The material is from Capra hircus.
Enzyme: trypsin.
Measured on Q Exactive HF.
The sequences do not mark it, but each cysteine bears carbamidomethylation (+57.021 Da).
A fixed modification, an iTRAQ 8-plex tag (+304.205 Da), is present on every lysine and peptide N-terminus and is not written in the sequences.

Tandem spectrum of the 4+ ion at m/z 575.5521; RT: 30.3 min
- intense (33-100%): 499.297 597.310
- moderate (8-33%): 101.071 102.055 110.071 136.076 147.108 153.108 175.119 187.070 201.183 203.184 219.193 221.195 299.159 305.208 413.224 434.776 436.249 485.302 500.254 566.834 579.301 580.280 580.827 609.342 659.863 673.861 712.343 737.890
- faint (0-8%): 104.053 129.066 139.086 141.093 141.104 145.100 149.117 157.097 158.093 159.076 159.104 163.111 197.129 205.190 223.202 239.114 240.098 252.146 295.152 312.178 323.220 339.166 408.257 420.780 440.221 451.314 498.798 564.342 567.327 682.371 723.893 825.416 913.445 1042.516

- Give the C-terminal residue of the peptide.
  It is arginine (R).

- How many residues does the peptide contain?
  The peptide has 14 residues.

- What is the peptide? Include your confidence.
  MKEYGEQIDPSTHR (confident)

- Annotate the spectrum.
  101.071 immonium Q | 102.055 immonium E | 104.053 immonium M | 110.071 immonium H | 136.076 immonium Y | 158.093 y1-NH3 | 159.076 int GE-CO | 175.119 y1 | 187.070 int GE | 239.114 int TH | 295.152 y2-NH3 | 299.159 y5²⁺ | 305.208 cleaved tag | 312.178 y2 | 408.257 a1 | 413.224 y3 | 434.776 b2²⁺ | 436.249 b1 | 499.297 b3²⁺ | 500.254 y4 | 579.301 y5-H2O | 580.280 y5-NH3 | 580.827 b4²⁺ | 597.310 y5 | 609.342 b5²⁺ | 673.861 b6²⁺ | 712.343 y6 | 737.890 b7²⁺ | 825.416 y7

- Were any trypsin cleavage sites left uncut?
  The enzyme failed to cut after K2, giving a count of 1.

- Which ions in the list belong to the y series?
  y1, y2, y3, y4, y5, y6 and y7.

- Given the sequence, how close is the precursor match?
  The theoretical value, m/z 575.5545, yields a relative error of -4.1 ppm.